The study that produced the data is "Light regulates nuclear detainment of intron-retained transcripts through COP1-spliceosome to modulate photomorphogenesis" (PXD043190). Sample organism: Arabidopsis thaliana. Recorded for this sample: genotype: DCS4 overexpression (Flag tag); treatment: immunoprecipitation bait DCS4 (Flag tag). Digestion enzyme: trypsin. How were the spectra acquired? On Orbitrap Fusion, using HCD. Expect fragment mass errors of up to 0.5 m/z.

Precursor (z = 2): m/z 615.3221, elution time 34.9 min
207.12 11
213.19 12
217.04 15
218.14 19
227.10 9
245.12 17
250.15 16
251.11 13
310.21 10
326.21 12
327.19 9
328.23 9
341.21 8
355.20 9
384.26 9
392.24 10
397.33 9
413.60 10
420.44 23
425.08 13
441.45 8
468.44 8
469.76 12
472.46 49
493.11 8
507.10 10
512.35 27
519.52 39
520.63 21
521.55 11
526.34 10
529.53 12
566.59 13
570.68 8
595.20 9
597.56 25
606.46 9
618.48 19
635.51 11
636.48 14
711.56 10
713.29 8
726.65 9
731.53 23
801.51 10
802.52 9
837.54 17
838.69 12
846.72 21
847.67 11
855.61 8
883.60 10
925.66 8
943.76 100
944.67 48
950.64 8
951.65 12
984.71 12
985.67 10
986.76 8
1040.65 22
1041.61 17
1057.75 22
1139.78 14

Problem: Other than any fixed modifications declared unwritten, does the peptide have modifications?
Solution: None to report.

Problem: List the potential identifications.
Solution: TANPDLVVSDAK (0.99)

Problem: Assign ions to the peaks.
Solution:
- y9, 943.76
- y9++, 472.46
- y9 iso1, 944.67
- y5, 519.52
- y4, 420.44
- y7, 731.53
- y10, 1057.75
- y8, 846.72
- y6, 618.48
- y10++, 529.53
- y8 iso1, 847.67
- b7, 711.56
- prec-H2O++, 606.46
- b4, 384.26
- y9-H2O, 925.66